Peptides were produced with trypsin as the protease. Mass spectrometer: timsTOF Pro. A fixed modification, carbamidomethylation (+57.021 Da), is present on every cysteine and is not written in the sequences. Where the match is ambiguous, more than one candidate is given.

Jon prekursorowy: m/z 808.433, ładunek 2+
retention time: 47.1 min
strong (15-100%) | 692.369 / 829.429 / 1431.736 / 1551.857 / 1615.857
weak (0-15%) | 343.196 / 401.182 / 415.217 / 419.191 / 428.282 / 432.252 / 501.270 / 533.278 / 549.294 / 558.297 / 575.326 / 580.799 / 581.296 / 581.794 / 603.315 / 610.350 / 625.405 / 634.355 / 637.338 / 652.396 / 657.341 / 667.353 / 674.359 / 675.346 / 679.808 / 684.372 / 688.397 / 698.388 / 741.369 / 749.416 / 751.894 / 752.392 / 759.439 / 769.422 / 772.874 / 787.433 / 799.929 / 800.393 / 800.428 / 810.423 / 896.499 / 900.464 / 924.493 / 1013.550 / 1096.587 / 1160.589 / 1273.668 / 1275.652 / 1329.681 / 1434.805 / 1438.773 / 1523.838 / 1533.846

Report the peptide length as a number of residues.
Residues: 15.

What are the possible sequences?
* IATGLM(ox)LAHPYGVTR (confidence 99%)

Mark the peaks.
1615.857 is parent, 692.369 is y6, 829.429 is y7, 1431.736 is y13, 900.464 is y8, 1013.550 is y9, 603.315 is b6, 787.433 is b8, 924.493 is b9, 752.392 is y14++ isotope, 674.359 is y6-H2O, 1438.773 is y14-CH4SO, 1160.589 is y10, 1096.587 is y10-CH4SO, 751.894 is y14++, 343.196 is b4, 1273.668 is y11, 637.338 is y11++, 896.499 is a9, 769.422 is b8-H2O, 675.346 is y6-NH3, 432.252 is y4, 419.191 is int TGLM(ox), 759.439 is a8, 652.396 is b7-CH4SO, 698.388 is b7-H2O, 415.217 is y7++, 657.341 is y12-NH3++, 581.296 is y10++ isotope, 580.799 is y10++

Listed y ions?
y4, y6, y7, y8, y9, y10, y11, y13 and y14.

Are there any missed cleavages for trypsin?
Missed cleavages: none.

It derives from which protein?
Alpha-amylase (LOC113060560, A0A6P6LL90, Carassius auratus), residues 375 to 389; it is shared, with other genes numbering 5.

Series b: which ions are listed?
b4, b6, b8 and b9.